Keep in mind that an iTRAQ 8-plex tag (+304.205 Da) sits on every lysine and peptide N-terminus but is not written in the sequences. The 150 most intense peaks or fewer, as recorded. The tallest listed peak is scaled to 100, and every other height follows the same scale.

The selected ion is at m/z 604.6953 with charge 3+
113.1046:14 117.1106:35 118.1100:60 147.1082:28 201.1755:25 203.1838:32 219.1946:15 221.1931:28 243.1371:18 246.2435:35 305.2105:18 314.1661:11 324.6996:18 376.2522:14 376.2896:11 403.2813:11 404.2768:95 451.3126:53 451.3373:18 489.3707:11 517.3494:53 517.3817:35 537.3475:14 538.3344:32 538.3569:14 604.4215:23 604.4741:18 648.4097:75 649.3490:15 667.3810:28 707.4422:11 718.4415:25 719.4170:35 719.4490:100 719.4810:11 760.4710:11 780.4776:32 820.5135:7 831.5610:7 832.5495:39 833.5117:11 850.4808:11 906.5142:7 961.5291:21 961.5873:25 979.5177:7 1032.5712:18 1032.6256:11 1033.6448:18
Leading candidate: VIMALEALESK - confident
Monoisotopic mass: 1811.0688 Da | Intensity explained: 58% | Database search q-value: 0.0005 | Protein match: Methylmalonyl-CoA carboxyltransferase (TEU_04755, A0A097QT96) | Position in protein: 498-508 | Measured neutral mass: 1811.064 Da
Peaks accounted for:
113.1046  reporter
117.1106  reporter
118.1100  reporter
243.1371  int LE
305.2105  tag ion
376.2896  a1
404.2768  b1
451.3126  y1
489.3707  a2
517.3494  b2
538.3344  y7-H2O 2+
538.3569  y2
648.4097  b3
667.3810  y3
719.4490  b4
780.4776  y4
832.5495  b5
833.5117  y5-H2O
961.5873  b6
1032.6256  b7

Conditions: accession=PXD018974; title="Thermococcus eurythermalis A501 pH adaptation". Species of origin: Thermococcus eurythermalis. Protease used: trypsin. Analysis was carried out on TripleTOF 5600.